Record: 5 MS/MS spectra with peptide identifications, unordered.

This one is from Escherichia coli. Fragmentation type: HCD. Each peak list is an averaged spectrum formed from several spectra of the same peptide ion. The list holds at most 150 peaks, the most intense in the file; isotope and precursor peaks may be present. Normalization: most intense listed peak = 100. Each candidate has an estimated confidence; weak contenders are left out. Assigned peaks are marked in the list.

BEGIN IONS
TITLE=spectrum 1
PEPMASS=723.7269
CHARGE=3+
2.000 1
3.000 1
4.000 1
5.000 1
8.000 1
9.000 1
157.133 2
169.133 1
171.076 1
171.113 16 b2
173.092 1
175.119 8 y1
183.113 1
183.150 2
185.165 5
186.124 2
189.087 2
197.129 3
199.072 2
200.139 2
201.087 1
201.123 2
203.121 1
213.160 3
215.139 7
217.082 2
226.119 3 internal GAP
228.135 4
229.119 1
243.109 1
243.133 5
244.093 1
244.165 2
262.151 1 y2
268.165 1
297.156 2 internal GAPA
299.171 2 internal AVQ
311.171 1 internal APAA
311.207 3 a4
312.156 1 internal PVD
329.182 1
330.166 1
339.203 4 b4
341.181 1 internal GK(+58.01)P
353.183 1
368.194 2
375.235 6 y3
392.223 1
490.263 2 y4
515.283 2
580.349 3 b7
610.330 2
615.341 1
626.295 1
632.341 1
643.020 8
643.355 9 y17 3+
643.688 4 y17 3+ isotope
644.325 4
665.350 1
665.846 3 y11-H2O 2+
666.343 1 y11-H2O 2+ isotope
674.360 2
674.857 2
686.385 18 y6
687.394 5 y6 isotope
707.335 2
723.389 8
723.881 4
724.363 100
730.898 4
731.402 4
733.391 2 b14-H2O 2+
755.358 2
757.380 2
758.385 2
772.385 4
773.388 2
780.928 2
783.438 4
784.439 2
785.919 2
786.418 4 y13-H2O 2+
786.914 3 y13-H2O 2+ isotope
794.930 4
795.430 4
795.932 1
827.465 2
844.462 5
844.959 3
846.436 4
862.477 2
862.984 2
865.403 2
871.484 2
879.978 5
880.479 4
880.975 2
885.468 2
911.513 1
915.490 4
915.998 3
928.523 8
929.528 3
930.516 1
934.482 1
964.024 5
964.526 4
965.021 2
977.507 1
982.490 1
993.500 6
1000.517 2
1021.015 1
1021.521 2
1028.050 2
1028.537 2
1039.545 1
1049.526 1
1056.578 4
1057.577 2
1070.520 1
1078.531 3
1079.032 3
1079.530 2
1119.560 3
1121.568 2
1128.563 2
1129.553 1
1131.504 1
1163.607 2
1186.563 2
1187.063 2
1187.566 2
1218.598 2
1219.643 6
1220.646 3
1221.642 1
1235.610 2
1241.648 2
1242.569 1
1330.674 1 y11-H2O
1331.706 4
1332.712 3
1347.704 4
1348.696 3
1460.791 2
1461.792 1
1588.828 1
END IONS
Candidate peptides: {"IGAPAAVQIQYQGK(+58.01)PVDLSR": "secure"}
Backbone bonds with an ion: 9 of 19
Source protein: Cytoskeleton protein RodZ (rodZ, P27434)
Organism: Escherichia coli

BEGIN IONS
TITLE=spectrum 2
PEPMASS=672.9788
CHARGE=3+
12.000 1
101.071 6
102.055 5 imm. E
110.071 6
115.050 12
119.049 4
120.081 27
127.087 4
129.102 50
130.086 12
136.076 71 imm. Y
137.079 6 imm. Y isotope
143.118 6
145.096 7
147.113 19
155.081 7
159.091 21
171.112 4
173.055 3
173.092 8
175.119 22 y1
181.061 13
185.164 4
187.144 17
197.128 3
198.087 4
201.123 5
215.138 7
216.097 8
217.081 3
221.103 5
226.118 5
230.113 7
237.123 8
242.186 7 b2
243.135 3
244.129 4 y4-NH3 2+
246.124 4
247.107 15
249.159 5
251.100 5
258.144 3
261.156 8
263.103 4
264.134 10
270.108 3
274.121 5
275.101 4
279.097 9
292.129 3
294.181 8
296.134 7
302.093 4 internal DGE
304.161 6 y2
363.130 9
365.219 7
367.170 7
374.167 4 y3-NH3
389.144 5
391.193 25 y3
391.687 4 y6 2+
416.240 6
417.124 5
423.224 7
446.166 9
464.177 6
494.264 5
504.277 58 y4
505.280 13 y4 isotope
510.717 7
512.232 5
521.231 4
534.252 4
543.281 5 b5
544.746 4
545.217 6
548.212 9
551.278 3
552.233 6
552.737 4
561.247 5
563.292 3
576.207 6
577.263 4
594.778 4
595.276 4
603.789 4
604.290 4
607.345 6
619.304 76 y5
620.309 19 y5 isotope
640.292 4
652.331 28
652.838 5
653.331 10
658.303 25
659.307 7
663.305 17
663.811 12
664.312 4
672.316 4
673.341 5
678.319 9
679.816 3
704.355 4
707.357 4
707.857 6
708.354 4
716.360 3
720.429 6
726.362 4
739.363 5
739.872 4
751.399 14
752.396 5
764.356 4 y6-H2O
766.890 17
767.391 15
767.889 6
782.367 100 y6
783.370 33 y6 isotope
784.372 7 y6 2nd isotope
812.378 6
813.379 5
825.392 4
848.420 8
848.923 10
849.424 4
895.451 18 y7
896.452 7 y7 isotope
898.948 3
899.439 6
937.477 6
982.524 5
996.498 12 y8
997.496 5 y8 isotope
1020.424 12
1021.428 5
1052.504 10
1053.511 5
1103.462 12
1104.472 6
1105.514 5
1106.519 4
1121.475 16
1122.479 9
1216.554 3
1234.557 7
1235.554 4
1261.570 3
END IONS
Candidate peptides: {"LKDGED(+45.99)PGYTLYDLSER": "secure"}
Backbone bonds with an ion: 10 of 16

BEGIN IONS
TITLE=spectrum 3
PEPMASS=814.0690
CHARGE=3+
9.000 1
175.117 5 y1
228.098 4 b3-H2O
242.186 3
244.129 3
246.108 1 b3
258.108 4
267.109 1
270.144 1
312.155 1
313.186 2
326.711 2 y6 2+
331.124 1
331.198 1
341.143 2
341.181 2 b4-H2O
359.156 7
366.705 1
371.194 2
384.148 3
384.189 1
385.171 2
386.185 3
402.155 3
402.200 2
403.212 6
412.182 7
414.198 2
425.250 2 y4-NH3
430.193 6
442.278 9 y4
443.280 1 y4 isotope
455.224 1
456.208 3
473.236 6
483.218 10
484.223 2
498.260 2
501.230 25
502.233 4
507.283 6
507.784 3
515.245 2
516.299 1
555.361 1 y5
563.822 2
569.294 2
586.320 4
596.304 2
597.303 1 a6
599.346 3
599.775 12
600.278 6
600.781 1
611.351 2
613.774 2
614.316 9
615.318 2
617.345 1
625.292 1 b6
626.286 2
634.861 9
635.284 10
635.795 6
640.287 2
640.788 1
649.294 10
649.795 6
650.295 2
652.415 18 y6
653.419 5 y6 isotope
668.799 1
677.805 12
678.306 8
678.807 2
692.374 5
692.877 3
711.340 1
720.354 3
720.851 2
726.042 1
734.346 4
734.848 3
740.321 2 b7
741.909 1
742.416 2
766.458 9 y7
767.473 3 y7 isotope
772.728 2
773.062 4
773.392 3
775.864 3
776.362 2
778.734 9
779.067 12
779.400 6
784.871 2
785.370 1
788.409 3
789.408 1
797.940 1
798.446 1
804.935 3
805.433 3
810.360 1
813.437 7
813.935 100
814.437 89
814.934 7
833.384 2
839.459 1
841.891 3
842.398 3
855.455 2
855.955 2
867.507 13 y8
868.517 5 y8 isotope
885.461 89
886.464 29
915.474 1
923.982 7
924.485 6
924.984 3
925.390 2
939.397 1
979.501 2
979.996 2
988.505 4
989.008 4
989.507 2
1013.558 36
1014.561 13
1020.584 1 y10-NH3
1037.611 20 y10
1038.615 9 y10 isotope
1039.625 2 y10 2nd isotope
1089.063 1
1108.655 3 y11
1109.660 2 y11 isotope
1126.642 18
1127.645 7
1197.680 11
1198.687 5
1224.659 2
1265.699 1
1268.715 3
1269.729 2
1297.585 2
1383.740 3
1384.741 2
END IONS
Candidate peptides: {"ASSIEHDGQT(+27.99)MFAGLTNPLPVAR": "secure"}
Backbone bonds with an ion: 11 of 22

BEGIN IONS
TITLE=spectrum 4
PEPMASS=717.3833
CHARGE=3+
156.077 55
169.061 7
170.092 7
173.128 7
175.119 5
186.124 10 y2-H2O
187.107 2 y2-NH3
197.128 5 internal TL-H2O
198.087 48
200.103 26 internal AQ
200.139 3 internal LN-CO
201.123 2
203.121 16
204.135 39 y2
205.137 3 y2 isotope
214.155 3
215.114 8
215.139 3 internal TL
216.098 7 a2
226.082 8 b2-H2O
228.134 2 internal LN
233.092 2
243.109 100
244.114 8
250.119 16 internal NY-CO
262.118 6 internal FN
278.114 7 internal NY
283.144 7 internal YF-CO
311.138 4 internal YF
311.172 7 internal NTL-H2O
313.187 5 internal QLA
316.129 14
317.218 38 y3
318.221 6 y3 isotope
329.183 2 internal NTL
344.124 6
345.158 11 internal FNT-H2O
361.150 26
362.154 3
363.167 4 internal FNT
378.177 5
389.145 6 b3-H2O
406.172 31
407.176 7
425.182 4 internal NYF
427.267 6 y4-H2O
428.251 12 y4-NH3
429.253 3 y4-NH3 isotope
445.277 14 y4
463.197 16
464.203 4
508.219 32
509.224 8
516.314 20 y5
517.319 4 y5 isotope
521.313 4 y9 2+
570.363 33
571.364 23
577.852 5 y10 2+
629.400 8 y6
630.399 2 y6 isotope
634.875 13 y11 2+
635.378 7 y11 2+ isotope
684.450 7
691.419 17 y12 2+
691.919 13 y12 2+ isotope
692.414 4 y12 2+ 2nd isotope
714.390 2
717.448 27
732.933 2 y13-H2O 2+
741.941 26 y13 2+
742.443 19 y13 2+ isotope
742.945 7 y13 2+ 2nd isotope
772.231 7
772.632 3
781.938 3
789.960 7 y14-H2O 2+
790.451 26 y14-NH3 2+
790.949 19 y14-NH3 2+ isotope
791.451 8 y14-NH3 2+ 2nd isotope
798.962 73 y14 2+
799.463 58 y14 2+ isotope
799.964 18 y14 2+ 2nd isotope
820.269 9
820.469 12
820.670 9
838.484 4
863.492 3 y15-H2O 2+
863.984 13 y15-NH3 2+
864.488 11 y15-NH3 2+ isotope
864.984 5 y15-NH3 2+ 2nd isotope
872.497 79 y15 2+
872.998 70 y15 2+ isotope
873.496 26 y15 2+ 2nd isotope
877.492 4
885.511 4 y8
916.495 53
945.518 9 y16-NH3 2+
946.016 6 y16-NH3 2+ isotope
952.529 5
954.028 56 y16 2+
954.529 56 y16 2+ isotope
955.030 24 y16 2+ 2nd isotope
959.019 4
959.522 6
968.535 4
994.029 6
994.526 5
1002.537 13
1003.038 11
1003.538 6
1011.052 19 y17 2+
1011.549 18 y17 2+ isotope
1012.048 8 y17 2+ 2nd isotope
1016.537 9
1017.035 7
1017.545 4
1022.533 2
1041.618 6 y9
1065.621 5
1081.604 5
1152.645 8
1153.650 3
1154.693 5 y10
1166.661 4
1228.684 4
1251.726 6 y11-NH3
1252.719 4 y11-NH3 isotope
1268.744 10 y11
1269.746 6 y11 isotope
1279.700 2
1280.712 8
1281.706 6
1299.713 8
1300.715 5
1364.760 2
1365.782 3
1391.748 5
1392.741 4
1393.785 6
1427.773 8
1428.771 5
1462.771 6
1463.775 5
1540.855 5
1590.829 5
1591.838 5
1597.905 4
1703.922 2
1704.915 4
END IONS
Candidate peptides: {"(+58.01)-ANYFNTLNLRQQLAQLGK": "secure"}
Backbone bonds with an ion: 15 of 17
Source protein: Ketol-acid reductoisomerase (NADP(+)) (ilvC, P05793)
Organism: Escherichia coli

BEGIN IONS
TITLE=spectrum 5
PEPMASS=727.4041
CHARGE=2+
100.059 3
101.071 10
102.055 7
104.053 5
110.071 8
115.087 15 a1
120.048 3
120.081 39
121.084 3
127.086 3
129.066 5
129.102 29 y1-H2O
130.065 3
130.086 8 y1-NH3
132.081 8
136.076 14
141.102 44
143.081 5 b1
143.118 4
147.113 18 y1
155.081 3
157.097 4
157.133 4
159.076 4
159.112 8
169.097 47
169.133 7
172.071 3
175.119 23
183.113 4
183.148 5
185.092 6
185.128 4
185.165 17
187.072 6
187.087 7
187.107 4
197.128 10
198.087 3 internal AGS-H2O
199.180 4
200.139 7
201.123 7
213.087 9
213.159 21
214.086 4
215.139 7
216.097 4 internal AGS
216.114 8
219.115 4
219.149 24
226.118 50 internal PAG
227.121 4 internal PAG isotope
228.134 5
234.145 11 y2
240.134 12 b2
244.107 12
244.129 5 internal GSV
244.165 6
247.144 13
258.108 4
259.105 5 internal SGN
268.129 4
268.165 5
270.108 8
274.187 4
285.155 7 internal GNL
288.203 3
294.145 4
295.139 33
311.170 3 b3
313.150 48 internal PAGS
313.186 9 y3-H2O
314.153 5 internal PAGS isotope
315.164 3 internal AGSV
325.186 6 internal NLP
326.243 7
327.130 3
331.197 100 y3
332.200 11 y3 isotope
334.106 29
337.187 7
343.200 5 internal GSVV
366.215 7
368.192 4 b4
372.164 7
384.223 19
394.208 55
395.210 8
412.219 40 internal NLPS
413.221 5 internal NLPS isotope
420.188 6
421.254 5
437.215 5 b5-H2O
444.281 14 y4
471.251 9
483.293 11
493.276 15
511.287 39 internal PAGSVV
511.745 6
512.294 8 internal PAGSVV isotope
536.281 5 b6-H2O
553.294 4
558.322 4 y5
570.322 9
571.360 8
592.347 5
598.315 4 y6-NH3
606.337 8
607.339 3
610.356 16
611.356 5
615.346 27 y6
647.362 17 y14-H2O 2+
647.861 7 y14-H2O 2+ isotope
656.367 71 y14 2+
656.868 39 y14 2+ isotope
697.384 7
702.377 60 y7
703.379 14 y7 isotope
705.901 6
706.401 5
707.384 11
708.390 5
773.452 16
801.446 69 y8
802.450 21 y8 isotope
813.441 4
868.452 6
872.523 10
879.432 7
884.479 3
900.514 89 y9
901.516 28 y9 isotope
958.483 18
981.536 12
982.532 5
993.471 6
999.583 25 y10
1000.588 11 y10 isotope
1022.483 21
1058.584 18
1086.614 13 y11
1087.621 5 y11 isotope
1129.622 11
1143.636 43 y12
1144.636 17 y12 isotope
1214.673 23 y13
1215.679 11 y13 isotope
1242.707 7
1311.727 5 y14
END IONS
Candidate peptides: {"(+43.01)-VPAGSVVVSGNLPSK": "secure"}
Backbone bonds with an ion: 14 of 14
Source protein: 2,3,4,5-tetrahydropyridine-2,6-dicarboxylate N-succinyltransferase (dapD, P0A9D8)
Organism: Escherichia coli